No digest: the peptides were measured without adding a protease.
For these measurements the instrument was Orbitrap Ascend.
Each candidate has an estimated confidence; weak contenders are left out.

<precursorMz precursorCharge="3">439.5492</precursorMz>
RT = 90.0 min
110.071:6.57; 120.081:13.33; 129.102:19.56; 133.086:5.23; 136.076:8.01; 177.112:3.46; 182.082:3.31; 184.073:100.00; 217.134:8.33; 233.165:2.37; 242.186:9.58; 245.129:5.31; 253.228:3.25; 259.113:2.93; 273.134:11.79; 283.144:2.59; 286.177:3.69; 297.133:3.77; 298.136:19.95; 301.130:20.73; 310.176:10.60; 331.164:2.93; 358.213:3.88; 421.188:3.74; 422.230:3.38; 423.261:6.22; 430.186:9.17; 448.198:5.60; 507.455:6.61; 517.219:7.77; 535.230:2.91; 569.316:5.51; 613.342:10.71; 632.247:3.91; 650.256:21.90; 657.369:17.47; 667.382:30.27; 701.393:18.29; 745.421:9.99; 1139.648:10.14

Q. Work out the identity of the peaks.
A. 182.082 is y1 +Y, 310.176 is y2 +K, 423.261 is y3 +L, 667.382 is y5 +PF, 301.130 is b2 +HY, 448.198 is b3 +F, 535.230 is b4 +S, 650.256 is b5 +D, 430.186 is b3-H2O, 517.219 is b4-H2O, 259.113 is b4-H2O++, 632.247 is b5-H2O, 273.134 is a2, 358.213 is internal-PFL, 110.071 is Imm-H, 120.081 is Imm-F, 136.076 is Imm-Y

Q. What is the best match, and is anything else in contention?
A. HYFSDPFLKY
P(correct): 0.99
Other candidates: n/a

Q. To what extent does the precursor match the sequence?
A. Taking 439.5485 as the calculated m/z, the error equals +1.6 ppm.

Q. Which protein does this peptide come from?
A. Serum paraoxonase/arylesterase 2 (PON2, Q15165), residues 183 to 192.

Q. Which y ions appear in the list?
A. y1, y2, y3 and y5.